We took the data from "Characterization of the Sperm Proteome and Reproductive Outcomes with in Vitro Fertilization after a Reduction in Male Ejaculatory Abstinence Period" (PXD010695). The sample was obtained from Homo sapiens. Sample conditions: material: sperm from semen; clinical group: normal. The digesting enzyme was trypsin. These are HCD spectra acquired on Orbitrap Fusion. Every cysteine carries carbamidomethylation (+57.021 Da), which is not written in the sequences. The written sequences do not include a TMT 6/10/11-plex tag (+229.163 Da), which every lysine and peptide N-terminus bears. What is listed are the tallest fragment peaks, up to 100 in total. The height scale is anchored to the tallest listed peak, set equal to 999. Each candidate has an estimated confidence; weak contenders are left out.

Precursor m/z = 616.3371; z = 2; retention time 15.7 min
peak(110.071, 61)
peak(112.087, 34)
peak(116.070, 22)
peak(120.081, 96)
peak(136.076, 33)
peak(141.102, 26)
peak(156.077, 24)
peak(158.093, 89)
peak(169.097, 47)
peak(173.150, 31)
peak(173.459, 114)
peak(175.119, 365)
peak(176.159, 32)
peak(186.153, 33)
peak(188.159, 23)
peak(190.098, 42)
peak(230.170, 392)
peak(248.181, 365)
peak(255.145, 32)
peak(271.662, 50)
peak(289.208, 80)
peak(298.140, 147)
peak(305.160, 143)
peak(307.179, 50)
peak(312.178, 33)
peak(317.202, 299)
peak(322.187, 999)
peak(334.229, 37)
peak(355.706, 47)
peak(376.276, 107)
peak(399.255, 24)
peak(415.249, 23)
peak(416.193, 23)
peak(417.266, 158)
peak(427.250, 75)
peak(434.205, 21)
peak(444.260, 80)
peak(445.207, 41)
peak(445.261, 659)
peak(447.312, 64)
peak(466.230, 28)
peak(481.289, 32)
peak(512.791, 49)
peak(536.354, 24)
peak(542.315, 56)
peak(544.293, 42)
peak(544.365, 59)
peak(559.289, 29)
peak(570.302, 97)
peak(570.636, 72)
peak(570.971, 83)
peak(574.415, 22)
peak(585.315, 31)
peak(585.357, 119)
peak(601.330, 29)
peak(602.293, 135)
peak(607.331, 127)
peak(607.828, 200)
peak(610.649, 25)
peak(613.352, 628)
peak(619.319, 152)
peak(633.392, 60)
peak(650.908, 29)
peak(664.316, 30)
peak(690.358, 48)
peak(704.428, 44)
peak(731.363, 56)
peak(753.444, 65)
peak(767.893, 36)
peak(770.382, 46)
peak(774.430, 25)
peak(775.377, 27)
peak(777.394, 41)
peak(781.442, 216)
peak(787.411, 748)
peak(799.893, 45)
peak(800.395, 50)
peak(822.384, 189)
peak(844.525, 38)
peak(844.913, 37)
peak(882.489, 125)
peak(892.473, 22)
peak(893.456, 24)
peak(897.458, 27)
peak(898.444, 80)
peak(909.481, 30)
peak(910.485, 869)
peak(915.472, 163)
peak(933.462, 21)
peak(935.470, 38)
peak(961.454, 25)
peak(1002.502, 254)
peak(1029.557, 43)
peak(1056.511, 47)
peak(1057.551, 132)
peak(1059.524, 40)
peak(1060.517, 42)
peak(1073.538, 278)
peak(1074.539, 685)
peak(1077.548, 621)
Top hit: SQPAPAEFR 99%
PTMs: only the fixed ones | Molecular formula: C52[13C]4H87N14[15N]O16 | Calculated mass: 1230.6560 Da | Matched intensity: 62% | Cleavages seen: 7 of 8 | Neutral mass: 1230.660 Da
Peak labels: 112.087 = Imm-R-NH3, 120.081 = Imm-F, 141.102 = PA-CO internal, 158.093 = y1-NH3, 169.097 = PA internal, 175.119 = y1, 230.170 = cleaved tag, 289.208 = a1, 298.140 = PAE internal, 305.160 = y2-NH3, 317.202 = b1, 322.187 = y2, 417.266 = a2, 427.250 = b2-H2O, 434.205 = y3-NH3, 445.207 = PAEF internal, 445.261 = b2, 466.230 = PAPAE internal, 542.315 = b3, 585.357 = a4, 602.293 = y5-NH3, 607.331 = prec-H2O++, 607.828 = prec-NH3++, 613.352 = b4, 619.319 = y5, 690.358 = y6, 753.444 = a6, 770.382 = y7-NH3, 781.442 = b6, 787.411 = y7, 882.489 = a7, 892.473 = b7-H2O, 893.456 = b7-NH3, 897.458 = y8-H2O, 898.444 = y8-NH3, 910.485 = b7, 915.472 = y8, 1029.557 = a8, 1057.551 = b8